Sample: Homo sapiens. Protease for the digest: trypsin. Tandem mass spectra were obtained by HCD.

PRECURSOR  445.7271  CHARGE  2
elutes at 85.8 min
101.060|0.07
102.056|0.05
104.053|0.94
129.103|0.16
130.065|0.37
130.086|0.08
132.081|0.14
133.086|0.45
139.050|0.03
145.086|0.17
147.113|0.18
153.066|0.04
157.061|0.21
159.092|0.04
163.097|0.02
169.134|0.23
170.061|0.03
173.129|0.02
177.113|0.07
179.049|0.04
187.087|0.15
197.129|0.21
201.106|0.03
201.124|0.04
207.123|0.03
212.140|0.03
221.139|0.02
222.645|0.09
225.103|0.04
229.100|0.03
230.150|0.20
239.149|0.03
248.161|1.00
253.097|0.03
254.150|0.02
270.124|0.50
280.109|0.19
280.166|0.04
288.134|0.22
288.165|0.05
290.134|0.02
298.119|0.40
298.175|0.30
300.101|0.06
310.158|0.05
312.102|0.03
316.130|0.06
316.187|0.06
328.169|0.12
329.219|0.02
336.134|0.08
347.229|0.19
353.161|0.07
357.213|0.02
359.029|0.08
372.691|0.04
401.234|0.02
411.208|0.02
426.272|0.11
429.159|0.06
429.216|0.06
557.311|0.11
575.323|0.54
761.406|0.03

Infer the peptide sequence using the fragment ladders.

With m/z 445.7271 and charge 2+, the precursor has a neutral mass of 889.440 Da.

y series from the C-terminal end, starting value H2O + H+ (19.018):
y1 147.113: +128.095 = K
y2 248.161: +101.048 = T
y3 347.229: +99.068 = V
y5 575.323: +228.094 = tentatively D + L/I, or E + V, or M + P, or N + N, order unknown
y6 761.406: +186.083 = W
Subtract the last y ion from the whole peptide (MH+): 129.04 = E

The steps fix EW<gap 228.094>VTK, where a mass stands for residues that they leave open.

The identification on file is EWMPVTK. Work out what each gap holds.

The gap of 228.094 is MP, calculated 228.093.
Total: 889.437 Da calculated, 889.440 Da from the precursor.

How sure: 99%
What each peak is:
147.11 y1 +K
248.16 y2 +T
347.23 y3 +V
222.65 y4++ +P
575.32 y5 +M
288.17 y5++
761.41 y6 +W
316.13 b2 +EW
129.10 y1-H2O
130.09 y1-NH3
230.15 y2-H2O
329.22 y3-H2O
426.27 y4-H2O
557.31 y5-H2O
372.69 y6-NH3++
298.12 b2-H2O
429.16 b3-H2O
102.06 a1
288.13 a2
169.13 internal PV-CO
173.13 internal VT-CO
197.13 internal PV
201.11 internal MP-CO
201.12 internal VT
229.10 internal MP
280.17 internal PVT-H2O
298.18 internal PVT
328.17 internal MPV
429.22 internal MPVT
104.05 imm. M
159.09 imm. W